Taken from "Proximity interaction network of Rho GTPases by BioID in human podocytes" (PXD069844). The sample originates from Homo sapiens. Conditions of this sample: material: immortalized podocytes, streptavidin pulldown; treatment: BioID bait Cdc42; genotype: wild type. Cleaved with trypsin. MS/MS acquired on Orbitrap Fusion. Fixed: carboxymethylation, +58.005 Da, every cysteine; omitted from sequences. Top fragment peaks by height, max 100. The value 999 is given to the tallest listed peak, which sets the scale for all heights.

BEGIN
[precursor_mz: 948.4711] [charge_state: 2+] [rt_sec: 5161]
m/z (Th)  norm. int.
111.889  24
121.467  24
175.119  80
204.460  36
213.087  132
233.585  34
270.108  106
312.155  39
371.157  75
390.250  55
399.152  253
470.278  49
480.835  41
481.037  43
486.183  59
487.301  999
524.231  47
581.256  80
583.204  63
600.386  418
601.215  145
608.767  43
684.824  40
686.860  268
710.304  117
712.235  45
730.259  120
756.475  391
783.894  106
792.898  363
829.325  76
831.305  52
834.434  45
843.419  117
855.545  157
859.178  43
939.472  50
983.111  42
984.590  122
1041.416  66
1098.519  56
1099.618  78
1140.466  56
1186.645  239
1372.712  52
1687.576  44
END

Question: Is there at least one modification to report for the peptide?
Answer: Yes, this peptide has cyclisation to pyroglutamate on the N-terminus.

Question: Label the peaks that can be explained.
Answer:
ion	m/z
y1 +R	175.119
y3 +SK	390.250
y4 +P	487.301
y5 +I	600.386
y7 +GV	756.475
y8 +V	855.545
y9 +E	984.590
y10 +D	1099.618
y11 +S	1186.645
y13 +GE	1372.712
y13++	686.860
y15++ +PD	792.898
y16++ +T	843.419
b3 +[Gln->pyro-Glu]-QVT	312.155
b5 +PD	524.231
b6 +G	581.256
b7 +E	710.304
b10 +SDE	1041.416
b11 +V	1140.466
y4-NH3	470.278
y15-H2O++	783.894
parent-H2O++	939.472
internal-PD	213.087
internal-PDG	270.108
internal-TPDG	371.157
internal-PDGE	399.152
internal-PDGES	486.183
internal-PDGESD	601.215

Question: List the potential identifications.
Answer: [Gln->pyro-Glu]-QVTPDGESDEVGVIPSKR, probability 99%

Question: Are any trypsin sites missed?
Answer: No cut occurred after K17, so the count is 1.

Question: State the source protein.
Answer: Disks large homolog 1 (DLG1, Q12959), residues 628 to 645.

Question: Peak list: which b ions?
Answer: b3, b5, b6, b7, b10 and b11.

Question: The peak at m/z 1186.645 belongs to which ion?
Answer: The ion observed at m/z 1186.645 is y11. It represents the last 11 residues (SDEVGVIPSKR), charge 1+.